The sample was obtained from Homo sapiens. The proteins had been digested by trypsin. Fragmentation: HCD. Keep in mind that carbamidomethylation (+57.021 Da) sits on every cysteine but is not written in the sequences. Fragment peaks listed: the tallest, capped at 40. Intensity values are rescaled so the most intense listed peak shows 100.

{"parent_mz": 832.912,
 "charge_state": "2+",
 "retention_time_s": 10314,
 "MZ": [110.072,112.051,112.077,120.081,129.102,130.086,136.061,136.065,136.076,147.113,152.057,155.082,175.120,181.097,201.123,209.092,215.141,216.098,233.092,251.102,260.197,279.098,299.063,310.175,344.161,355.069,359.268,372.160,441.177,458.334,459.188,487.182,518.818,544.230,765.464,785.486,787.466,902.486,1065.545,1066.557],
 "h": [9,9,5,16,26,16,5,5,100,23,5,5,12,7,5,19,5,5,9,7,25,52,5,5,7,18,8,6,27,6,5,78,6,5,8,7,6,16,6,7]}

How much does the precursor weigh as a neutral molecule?
1663.809 Da [(m/z − 1.00728) × 2].

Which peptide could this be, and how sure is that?
1. (pyro)-QPYDLYDNSQVVLK (firm, 99%)

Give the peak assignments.
ion	m/z
immonium Y	136.076
b4	487.182
int(YD)	279.098
y1-H2O	129.102
y2	260.197
y1	147.113
b2	209.092
y8	902.486
y1-NH3	130.086
y3	359.268
a2	181.097
a3	344.161
int(YD-CO)	251.102
y4	458.334
y7	787.466
a4	459.188
int(SQ)	216.098

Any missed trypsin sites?
It has none.